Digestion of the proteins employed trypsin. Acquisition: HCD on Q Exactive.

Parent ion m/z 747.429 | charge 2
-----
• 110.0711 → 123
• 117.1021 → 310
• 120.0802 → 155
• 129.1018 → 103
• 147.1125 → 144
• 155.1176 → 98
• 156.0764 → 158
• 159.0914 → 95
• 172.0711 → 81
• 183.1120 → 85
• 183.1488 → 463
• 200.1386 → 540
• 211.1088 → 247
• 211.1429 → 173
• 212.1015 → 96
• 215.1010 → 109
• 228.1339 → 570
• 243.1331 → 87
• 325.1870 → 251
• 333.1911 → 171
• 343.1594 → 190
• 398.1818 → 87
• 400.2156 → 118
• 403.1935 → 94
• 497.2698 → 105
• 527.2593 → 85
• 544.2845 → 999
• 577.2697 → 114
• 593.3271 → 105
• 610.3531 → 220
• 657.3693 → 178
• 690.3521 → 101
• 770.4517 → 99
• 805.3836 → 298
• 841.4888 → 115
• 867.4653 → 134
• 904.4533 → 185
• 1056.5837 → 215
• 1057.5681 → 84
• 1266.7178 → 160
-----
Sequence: VQPINTALIPNWK
Confidence: 99%
Not ruled out: none in contention
Modifications: none; Elemental formula: C70H112N18O18; Share of listed intensity explained: 68%; Cleavages seen: 9 of 12; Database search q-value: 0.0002
Peak identities:
129.1018	y1-18
147.1125	y1
159.0914	W immonium
183.1488	int. PI-28
200.1386	a2
211.1088	b2-17
211.1429	int. PI
212.1015	int. PN
228.1339	b2
325.1870	b3
333.1911	y2
398.1818	int. PNW
400.2156	int. INTA
497.2698	int. PINTA
527.2593	y4-17
544.2845	y4
610.3531	int. PINTAL
657.3693	y5
770.4517	y6
841.4888	y7
1056.5837	y9
1266.7178	y11